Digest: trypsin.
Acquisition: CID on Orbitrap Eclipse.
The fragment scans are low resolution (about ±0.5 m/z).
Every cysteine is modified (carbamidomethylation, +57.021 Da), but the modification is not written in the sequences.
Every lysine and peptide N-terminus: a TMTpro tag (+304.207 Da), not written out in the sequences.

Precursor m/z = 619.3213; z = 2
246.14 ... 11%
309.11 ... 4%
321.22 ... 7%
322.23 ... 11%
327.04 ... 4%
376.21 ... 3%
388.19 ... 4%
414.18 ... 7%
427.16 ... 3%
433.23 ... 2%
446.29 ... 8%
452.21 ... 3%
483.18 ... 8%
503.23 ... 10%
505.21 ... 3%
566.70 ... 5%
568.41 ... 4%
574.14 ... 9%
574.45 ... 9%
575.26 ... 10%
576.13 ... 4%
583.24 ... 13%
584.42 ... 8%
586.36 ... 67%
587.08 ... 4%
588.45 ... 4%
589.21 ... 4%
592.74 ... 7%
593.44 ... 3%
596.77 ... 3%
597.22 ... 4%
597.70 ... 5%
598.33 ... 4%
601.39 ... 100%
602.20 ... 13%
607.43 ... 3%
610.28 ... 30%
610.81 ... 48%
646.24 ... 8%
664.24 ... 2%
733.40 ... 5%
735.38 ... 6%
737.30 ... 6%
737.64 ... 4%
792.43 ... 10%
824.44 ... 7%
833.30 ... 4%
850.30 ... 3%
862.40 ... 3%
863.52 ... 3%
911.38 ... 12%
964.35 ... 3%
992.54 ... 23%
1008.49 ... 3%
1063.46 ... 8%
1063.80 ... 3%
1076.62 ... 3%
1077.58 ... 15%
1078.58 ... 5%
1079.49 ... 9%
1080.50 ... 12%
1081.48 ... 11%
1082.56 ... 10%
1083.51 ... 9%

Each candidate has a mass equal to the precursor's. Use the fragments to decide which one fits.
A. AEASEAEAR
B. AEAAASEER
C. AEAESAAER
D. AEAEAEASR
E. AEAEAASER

Answer: A (AEASEAEAR).

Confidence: confident, 98%
Ions assigned:
  246.14 y2
  376.21 b1
  446.29 y4
  505.21 b2
  575.26 y5
  576.13 y5 iso1
  610.81 parent-H2O²⁺
  733.40 y7
  792.43 b5
  862.40 y8
  992.54 b7
  1063.46 b8